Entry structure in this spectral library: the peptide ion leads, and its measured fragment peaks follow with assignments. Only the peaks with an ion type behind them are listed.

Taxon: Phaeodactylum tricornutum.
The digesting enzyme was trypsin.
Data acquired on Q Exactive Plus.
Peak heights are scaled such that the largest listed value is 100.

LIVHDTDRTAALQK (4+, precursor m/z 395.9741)
1118.56, 4 y10 | 677.86, 5 y12++ | 628.32, 31 y11++ | 559.79, 23 y10++ | 551.27, 5 y10-NH3++
502.28, 6 y9++ | 452.24, 12 y12+++ | 419.22, 50 y11+++ | 394.24, 4 y7++ | 350.22, 6 internal-IVH
275.17, 5 y2 | 258.14, 26 y2-NH3 | 257.16, 11 y5-NH3++ | 253.09, 18 internal-HD | 242.15, 4 internal-LQ
237.13, 27 internal-VH | 213.16, 4 internal-IV | 209.14, 6 internal-VH-CO | 199.18, 29 a2 | 185.16, 31 internal-IV-CO
147.11, 42 y1 | 130.09, 42 y1-NH3 | 129.10, 100 y1-H2O | 110.07, 85 Imm-H
Reliability: 99%

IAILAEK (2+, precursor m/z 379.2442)
644.39, 7 y6 | 573.36, 6 y5 | 460.27, 7 y4 | 369.25, 2 internal-AILA | 347.19, 11 y3
314.17, 2 internal-LAE | 298.21, 7 b3 | 276.15, 5 y2 | 258.14, 4 y2-H2O | 227.17, 4 internal-IL
201.09, 2 internal-AE | 199.18, 4 internal-IL-CO | 185.13, 15 b2 | 157.13, 17 a2 | 147.11, 7 y1
130.09, 3 y1-NH3 | 129.10, 9 y1-H2O | 102.05, 2 Imm-E | 86.10, 100 Imm-L/I | 84.08, 6 Imm-K-NH3
84.04, 2 Imm-E-H2O
Reliability: 99%

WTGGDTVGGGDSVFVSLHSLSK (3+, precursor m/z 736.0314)
1489.76, 43 y15 | 1203.67, 15 y11 | 1116.64, 13 y10 | 1017.57, 72 y9 | 870.51, 43 y8
771.43, 76 y7 | 745.39, 16 y15++ | 684.40, 20 y6 | 571.32, 41 y5 | 434.26, 31 y4
338.18, 20 internal-SLH | 331.12, 25 internal-TGGD | 288.13, 17 b2 | 287.10, 20 internal-GGGD | 260.14, 18 a2
234.14, 18 y2 | 230.08, 12 internal-GGD | 159.09, 100 Imm-W
Reliability: 99%